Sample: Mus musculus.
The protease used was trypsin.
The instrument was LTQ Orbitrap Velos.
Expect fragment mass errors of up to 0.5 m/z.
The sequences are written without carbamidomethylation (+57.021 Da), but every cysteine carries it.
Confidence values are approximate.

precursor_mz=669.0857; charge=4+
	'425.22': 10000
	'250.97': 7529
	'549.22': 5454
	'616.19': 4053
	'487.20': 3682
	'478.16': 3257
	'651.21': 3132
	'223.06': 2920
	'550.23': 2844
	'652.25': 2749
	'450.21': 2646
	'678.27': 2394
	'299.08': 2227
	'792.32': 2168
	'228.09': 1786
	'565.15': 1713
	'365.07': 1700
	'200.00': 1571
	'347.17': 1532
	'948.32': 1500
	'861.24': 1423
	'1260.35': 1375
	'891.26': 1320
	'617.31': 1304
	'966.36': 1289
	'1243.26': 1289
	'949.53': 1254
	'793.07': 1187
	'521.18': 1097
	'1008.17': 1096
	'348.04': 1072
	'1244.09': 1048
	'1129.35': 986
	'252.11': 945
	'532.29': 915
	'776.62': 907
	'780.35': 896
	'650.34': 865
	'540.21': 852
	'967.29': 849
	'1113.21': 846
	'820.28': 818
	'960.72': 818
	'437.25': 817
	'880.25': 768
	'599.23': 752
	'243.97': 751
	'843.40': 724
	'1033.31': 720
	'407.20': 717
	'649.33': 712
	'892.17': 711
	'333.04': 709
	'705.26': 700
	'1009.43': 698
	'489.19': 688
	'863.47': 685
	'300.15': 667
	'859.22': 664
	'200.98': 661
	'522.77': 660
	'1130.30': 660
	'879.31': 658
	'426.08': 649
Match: HLNLAENSSYMHVYRELEQAIR
Confidence in the match: secure
Modified residues: none
Elemental formula: C116H181N35O36S
Monoisotopic mass: 2672.3129 Da
Precursor mass error: +0.3 ppm
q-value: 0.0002
Protein's organism: Mus musculus
Neutral mass: 2672.314 Da
Matched peaks:
- 223.06: a2
- 243.97: y4^2
- 250.97: b2
- 347.17: b3-H2O
- 365.07: b3
- 450.21: a4
- 478.16: b4
- 487.20: y4
- 521.18: a5
- 532.29: b5-NH3
- 549.22: b5
- 565.15: b10^2
- 599.23: y5-NH3
- 616.19: y5
- 617.31: y5 iso1
- 678.27: b6
- 792.32: b7
- 861.24: b8-H2O
- 879.31: b8
- 948.32: b9-H2O
- 966.36: b9
- 967.29: b9 iso1
- 1129.35: b10
- 1130.30: b10 iso1